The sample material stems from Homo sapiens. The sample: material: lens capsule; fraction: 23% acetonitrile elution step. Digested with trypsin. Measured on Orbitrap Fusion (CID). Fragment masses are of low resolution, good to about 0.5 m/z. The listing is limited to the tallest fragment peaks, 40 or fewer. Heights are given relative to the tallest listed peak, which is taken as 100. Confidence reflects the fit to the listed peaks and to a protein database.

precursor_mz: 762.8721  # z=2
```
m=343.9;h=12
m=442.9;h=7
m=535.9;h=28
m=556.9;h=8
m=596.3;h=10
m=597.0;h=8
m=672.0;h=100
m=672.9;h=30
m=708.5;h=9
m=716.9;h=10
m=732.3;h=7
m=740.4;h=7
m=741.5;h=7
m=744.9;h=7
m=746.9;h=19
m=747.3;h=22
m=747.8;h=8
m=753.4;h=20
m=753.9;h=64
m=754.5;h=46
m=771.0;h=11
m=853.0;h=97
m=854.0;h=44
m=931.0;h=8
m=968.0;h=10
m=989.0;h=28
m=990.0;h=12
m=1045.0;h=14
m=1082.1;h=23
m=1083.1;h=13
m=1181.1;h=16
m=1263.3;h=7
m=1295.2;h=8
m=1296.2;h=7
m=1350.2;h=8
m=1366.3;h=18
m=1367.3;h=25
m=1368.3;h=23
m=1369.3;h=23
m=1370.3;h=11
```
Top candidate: [+229.1629]-NVNDVC[+57.0215]NFASR - 0.99
Modifications: a TMT 6/10/11-plex tag on the N-terminus and carbamidomethylation on C6; Formula: C60[13C]4H102N19[15N]O21S; Error: -3.7 ppm; Share of listed intensity explained: 64%; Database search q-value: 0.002; Source protein: Collagen alpha-3(IV) chain (COL4A3, Q01955); Position in protein: 1506-1516; Neutral mass: 1523.730 Da
What each peak is: b1 at 343.9; b2 at 442.9; b3 at 556.9; b4 at 672.0; b4 M+1 at 672.9; precursor-H2O²⁺ at 753.4; y6 at 753.9; precursor-NH3²⁺ at 754.5; b5 at 771.0; y7 at 853.0; y7 M+1 at 854.0; b6 at 931.0; y8 at 968.0; b7 at 1045.0; y9 at 1082.1; y9 M+1 at 1083.1; y10 at 1181.1; b9 at 1263.3; b10 at 1350.2